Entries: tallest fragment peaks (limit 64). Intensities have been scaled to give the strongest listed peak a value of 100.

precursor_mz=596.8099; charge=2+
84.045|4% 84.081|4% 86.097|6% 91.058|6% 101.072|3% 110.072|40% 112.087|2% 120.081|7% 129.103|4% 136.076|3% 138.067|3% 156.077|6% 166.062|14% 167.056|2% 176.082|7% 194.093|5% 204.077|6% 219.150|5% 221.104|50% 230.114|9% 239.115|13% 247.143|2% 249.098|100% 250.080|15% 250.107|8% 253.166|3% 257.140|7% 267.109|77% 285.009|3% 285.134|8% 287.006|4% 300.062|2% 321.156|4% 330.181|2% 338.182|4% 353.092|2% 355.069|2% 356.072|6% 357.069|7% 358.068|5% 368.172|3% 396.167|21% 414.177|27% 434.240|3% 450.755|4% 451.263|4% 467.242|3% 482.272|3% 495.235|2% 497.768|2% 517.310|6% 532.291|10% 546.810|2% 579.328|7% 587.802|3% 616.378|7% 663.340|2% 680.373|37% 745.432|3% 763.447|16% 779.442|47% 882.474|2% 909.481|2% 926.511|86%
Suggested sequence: EHFVTQLRY
Confidence: near certain
Other contenders: -
Theoretical neutral mass: 1191.6037 Da
Precursor mass error: +1.3 ppm
Share of listed intensity explained: 72%
Cleavages seen: 7 of 8
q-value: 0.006
Precursor neutral mass: 1191.605 Da
Order taken from the database: R8-Y9
Peak assignments:
* 84.045 = immonium E-H2O
* 86.097 = immonium L/I
* 101.072 = immonium Q
* 110.072 = immonium H
* 112.087 = immonium R-NH3
* 120.081 = immonium F
* 136.076 = immonium Y
* 219.150 = int FV-CO
* 230.114 = int TQ
* 239.115 = a2
* 247.143 = int FV
* 249.098 = b2-H2O
* 257.140 = int HF-CO
* 267.109 = b2
* 285.134 = int HF
* 321.156 = y2-NH3
* 338.182 = y2
* 396.167 = b3-H2O
* 414.177 = b3
* 434.240 = y3-NH3
* 451.263 = y3
* 495.235 = b4-H2O
* 532.291 = y8^2
* 579.328 = y4
* 587.802 = precursor-H2O^2
* 663.340 = y5-NH3
* 680.373 = y5
* 779.442 = y6
* 909.481 = y7-NH3
* 926.511 = y7

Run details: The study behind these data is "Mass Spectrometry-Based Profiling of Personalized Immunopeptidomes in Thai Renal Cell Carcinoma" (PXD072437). The sample is from Homo sapiens. Experimental condition: material: kidney tumour tissue; clinical group: renal cell carcinoma; extract: HLA class I immunopeptides (W6/32 immunoprecipitation); fraction: 3. Digestion protocol: none (no protease). These spectra were measured on Q Exactive HF.